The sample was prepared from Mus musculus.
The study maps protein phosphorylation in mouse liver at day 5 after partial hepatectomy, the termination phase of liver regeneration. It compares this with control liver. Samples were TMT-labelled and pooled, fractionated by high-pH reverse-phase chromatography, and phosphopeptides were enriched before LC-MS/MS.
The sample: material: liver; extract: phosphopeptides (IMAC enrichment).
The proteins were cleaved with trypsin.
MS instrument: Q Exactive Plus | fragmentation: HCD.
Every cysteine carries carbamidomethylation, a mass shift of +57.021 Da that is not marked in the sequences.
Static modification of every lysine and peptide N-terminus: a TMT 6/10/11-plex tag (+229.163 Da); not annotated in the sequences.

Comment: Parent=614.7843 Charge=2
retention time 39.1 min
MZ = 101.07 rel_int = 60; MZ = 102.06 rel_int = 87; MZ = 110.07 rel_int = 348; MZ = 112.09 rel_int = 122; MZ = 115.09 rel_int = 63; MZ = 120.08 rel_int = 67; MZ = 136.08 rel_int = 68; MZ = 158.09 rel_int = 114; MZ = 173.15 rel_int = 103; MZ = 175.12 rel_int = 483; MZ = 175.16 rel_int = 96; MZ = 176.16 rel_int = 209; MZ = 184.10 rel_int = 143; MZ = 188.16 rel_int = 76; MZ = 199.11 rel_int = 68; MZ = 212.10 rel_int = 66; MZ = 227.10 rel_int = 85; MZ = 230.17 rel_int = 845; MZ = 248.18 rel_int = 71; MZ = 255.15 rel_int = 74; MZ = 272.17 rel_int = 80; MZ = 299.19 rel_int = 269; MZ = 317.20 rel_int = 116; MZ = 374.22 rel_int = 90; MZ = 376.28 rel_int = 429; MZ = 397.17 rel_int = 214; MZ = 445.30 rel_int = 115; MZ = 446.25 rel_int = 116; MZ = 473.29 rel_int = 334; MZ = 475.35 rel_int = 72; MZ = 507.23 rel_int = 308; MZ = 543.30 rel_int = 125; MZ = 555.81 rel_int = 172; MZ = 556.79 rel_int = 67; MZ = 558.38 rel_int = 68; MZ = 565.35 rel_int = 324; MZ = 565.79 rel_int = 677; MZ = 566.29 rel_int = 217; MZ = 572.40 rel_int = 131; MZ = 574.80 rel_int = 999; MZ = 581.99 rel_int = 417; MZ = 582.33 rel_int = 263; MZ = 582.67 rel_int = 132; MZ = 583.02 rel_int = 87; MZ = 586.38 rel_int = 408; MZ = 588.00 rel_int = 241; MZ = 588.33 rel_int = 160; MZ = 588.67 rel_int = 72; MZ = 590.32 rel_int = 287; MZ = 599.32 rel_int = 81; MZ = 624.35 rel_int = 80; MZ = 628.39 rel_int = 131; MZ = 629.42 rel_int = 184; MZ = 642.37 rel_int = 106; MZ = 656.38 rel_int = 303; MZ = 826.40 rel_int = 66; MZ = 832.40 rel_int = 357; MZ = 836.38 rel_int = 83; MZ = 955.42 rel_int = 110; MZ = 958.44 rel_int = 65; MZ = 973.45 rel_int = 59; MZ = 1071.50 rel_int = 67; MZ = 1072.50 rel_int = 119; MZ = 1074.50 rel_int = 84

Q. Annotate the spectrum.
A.
112.09 Imm-R-NH3
158.09 y1-NH3
175.12 y1
230.17 cleaved tag
397.17 b1
507.23 y4
565.79 precursor-H3PO4(2+)
624.35 b4-H3PO4
832.40 y7
836.38 b5

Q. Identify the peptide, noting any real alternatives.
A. S[Phospho]PLDNMSR [99%]
Looks chimeric with: SEPIPESNEGPVK/3 at m/z 614.34, with y1 376.28, b2 446.25, y2 475.35, b3 543.30, y3 572.40, y4 629.42, b4 656.38